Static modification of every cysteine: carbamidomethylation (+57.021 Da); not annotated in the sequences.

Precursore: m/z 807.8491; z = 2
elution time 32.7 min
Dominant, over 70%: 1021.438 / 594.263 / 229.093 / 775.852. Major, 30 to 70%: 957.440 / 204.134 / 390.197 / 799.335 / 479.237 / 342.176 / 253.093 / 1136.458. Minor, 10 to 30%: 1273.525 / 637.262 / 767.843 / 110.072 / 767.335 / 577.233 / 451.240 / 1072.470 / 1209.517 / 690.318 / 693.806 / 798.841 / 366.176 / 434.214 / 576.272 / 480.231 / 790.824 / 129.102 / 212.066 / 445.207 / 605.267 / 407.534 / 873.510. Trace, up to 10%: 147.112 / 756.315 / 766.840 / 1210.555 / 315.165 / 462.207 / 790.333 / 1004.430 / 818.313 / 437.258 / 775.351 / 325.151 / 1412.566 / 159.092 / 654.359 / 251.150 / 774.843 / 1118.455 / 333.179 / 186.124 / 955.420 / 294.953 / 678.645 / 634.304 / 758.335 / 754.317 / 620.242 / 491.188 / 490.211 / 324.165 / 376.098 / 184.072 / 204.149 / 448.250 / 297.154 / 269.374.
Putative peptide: NNLHDPM[Oxidation]SGGWGEGK [0.99]
Calculated mass: 1613.6893 Da
Error: -3.5 ppm
Intensity explained: 81%
Cleavages seen: 10 of 14
Protein's organism: Homo sapiens
Precursor neutral mass: 1613.684 Da
Residues whose order the peaks leave open: P6-S8
Annotated peaks:
Imm-H	110.072
y1-H2O	129.102
y1	147.112
Imm-W	159.092
y2-H2O	186.124
y2	204.134
b2-NH3	212.066
b2	229.093
int LH	251.150
int HD	253.093
y3-H2O	315.165
b3-H2O	324.165
b3-NH3	325.151
y3	333.179
b3	342.176
int LHD	366.176
y4	390.197
a4	451.240
b4-NH3	462.207
b4	479.237
y5	576.272
b5-NH3	577.233
b5	594.263
y12-CH4SO 2+	605.267
y12 2+	637.262
y7	690.318
y13 2+	693.806
precursor-CH4SO 2+	775.852
precursor-H2O 2+	798.841
precursor-NH3 2+	799.335
y10-CH4SO	957.440
y10	1021.438
y11-CH4SO	1072.470
y11-H2O	1118.455
y11	1136.458
y12-CH4SO	1209.517
y12	1273.525

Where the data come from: Sample species: Homo sapiens. Digestion of the proteins employed trypsin. Fragmentation | HCD.